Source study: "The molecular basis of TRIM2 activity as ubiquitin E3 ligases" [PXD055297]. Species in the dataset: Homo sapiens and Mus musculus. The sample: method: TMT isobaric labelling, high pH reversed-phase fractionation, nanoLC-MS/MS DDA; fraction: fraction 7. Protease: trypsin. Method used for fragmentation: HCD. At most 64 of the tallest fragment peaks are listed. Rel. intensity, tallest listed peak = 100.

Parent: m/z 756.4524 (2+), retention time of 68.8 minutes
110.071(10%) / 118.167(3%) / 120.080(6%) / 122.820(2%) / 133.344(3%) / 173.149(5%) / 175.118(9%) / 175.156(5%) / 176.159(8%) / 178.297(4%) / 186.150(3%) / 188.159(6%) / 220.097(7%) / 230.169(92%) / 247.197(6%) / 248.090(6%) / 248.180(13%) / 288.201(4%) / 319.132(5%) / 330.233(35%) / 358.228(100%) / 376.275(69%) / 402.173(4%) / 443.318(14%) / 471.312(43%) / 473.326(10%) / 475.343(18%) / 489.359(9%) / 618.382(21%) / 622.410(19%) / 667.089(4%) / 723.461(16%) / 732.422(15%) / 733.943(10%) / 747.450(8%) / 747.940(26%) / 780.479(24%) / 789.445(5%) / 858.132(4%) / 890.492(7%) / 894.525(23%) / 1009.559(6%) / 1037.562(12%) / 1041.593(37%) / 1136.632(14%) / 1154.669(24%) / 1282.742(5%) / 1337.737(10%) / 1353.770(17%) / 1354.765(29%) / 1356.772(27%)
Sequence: [TMT6plex]-QIFNGTFVK[TMT6plex]
Reliability: 99%
Theoretical neutral mass: 1510.8913 Da
Mass error: -0.7 ppm
Intensity explained: 73%
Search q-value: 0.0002
Observed mass: 1510.890 Da
Peaks accounted for: y1 +K[TMT6plex] at 376.275, y2 +V at 475.343, y3 +F at 622.410, y4 +T at 723.461, y5 +G at 780.479, y6 +N at 894.525, y7 +F at 1041.593, y8 +I at 1154.669, b1 +[TMT6plex]-Q at 358.228, b2 +I at 471.312, b3 +F at 618.382, b4 +N at 732.422, b5 +G at 789.445, b6 +T at 890.492, b7 +F at 1037.562, b8 +V at 1136.632, a1 at 330.233, a2 at 443.318, a7 at 1009.559, precursor-H2O²⁺ at 747.450, precursor-NH3²⁺ at 747.940, Imm-F at 120.080, intact tag at 230.169